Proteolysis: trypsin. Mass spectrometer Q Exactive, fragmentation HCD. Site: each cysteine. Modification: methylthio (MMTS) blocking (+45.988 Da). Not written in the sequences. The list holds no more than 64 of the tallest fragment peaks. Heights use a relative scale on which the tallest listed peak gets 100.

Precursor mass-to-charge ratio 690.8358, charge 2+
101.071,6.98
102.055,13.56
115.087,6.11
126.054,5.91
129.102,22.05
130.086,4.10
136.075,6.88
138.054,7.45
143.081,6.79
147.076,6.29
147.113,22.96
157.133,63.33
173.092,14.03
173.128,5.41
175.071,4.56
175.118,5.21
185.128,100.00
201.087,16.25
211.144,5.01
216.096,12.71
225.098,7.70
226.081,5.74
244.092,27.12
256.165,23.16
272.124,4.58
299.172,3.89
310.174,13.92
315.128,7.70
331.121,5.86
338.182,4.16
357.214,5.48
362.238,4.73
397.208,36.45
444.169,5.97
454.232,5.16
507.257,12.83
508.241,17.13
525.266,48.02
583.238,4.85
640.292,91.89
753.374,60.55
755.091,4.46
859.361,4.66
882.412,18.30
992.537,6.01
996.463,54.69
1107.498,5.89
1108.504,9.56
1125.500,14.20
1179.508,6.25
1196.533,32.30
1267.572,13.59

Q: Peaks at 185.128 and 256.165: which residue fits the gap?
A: The gap amounts to 71.037; the matching residue is alanine (A) at residue mass 71.037.

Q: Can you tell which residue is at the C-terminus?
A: K, lysine.

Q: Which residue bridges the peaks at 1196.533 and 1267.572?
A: A gap of 71.039 fits alanine (A), residue mass 71.037.

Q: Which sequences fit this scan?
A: IAAENELN[+0.9840]QSYK
Est. probability: 0.99

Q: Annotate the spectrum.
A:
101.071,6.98 [immonium Q]
102.055,13.56 [immonium E]
115.087,6.11 [AA-CO internal]
126.054,5.91 [?]
129.102,22.05 [y1-H2O]
130.086,4.10 [y1-NH3]
136.075,6.88 [immonium Y]
138.054,7.45 [?]
143.081,6.79 [AA internal]
147.076,6.29 [?]
147.113,22.96 [y1]
157.133,63.33 [a2]
173.092,14.03 [AE-CO internal]
173.128,5.41 [?]
175.071,4.56 [?]
175.118,5.21 [?]
185.128,100.00 [b2]
201.087,16.25 [AE internal]
211.144,5.01 [?]
216.096,12.71 [QS internal]
225.098,7.70 [?]
226.081,5.74 [EN-H2O internal]
244.092,27.12 [EN internal]
256.165,23.16 [b3]
272.124,4.58 [AAE internal]
299.172,3.89 [?]
310.174,13.92 [y2]
315.128,7.70 [AEN internal]
331.121,5.86 [?]
338.182,4.16 [?]
357.214,5.48 [?]
362.238,4.73 [?]
397.208,36.45 [y3]
444.169,5.97 [AENE internal]
454.232,5.16 [?]
507.257,12.83 [y4-H2O]
508.241,17.13 [y4-NH3]
525.266,48.02 [y4]
583.238,4.85 [?]
640.292,91.89 [y5]
753.374,60.55 [y6]
755.091,4.46 [?]
859.361,4.66 [?]
882.412,18.30 [y7]
992.537,6.01 [?]
996.463,54.69 [y8]
1107.498,5.89 [y9-H2O]
1108.504,9.56 [?]
1125.500,14.20 [y9]
1179.508,6.25 [y10-NH3]
1196.533,32.30 [y10]
1267.572,13.59 [y11]

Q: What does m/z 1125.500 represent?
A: m/z 1125.500 is labelled y9, which refers to the last 9 residues (ENELNQSYK), charge 1+.